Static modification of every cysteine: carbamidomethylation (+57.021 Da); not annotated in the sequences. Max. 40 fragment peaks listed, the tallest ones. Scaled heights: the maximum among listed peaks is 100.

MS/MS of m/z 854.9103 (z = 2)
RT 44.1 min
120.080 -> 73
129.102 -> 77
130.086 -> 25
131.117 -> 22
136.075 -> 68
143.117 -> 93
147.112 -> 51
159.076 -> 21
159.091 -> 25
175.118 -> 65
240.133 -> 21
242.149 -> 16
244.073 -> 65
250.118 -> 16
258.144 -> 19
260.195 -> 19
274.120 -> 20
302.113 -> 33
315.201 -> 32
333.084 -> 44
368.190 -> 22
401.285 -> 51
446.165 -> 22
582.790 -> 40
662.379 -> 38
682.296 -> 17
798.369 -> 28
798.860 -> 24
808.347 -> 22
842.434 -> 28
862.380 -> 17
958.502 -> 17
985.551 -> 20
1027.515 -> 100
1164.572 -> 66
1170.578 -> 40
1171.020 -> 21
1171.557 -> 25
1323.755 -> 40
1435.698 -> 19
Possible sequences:
  ICGDVHGQYYDLLR - very strong, 99%
Modified residues: only the fixed ones
Formula: C75H113N21O23S
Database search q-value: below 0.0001
Assignments: 175.118 y1 +R | 401.285 y3 +LL | 842.434 y6 +YYD | 1027.515 y8 +GQ | 1164.572 y9 +H | 582.790 y9++ | 1435.698 y12 +GDV | 798.369 y13++ +C | 274.120 b2 +IC | 446.165 b4 +GD | 682.296 b6 +VH | 333.084 internal CGD | 136.075 Y immonium

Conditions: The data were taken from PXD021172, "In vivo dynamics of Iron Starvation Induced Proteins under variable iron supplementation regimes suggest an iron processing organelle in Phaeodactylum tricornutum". The material is from Phaeodactylum tricornutum. Conditions of this sample: material: cells. The protease here was trypsin. Spectra were acquired on Q Exactive Plus.